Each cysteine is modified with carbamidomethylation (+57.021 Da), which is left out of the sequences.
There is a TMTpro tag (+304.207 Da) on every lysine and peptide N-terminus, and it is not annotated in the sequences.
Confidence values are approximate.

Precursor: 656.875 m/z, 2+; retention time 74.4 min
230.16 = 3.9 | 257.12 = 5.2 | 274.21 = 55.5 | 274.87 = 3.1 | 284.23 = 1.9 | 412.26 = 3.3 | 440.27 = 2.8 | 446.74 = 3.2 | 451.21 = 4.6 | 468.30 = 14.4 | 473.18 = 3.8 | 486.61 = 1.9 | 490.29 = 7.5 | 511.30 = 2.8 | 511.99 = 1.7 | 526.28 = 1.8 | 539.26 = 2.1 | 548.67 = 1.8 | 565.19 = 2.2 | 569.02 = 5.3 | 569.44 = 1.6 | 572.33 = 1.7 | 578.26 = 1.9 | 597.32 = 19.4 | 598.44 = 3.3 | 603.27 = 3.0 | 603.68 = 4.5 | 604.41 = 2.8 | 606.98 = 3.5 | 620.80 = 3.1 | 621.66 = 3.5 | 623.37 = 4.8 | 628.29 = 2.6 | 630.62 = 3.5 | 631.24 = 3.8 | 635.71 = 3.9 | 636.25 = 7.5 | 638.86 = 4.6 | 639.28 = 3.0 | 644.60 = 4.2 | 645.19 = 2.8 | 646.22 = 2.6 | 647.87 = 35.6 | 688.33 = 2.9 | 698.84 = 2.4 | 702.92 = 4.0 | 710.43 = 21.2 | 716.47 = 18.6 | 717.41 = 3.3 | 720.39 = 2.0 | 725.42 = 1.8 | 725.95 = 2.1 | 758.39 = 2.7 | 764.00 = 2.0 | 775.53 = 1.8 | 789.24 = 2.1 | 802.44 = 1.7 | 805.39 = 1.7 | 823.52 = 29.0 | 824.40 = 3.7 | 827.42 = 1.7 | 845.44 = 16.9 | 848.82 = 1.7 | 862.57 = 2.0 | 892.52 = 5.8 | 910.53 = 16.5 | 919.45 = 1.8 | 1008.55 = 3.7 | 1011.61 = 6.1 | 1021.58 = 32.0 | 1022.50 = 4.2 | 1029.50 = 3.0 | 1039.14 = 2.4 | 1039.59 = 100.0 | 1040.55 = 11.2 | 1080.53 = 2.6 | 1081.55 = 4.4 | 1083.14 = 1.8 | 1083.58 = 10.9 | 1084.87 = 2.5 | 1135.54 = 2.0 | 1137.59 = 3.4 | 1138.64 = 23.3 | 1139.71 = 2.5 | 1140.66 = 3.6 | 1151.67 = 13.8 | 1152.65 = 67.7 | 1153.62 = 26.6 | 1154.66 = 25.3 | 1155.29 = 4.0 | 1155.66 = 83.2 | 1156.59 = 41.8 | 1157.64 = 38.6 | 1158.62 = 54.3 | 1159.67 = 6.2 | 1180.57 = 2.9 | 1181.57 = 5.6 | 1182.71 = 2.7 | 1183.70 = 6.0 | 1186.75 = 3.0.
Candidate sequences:
1) YELLSEVR - 0.99
Modified residues: only the fixed ones | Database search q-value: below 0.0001 | From protein: Aminotransferase HpnO, required for aminobacteriohopanetriol (KY5_7142, A0A291QK13) | Position in protein: 356-363 | Observed mass: 1311.735 Da
Annotation: 274.21 -> y2, 490.29 -> y4, 603.27 -> y5, 716.47 -> y6, 845.44 -> y7, 468.30 -> b1, 597.32 -> b2, 710.43 -> b3, 823.52 -> b4, 910.53 -> b5, 1039.59 -> b6, 1138.64 -> b7, 892.52 -> b5-18, 1021.58 -> b6-18, 440.27 -> a1, 1011.61 -> a6, 647.87 -> precursor-18^2, 598.44 -> b2+i, 717.41 -> y6+i, 824.40 -> b4+i, 1022.50 -> b6-18+i, 1040.55 -> b6+i, 1139.71 -> b7+i

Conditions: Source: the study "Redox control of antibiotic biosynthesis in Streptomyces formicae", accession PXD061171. Derived from Streptomyces formicae. Experimental condition: material: whole-cell biomass; medium: SFM agar; time: 5 days growth. Proteolytic enzyme: trypsin. Acquisition details: instrument Orbitrap Eclipse, fragmentation CID. MS2 resolution: low (0.5 m/z tolerance).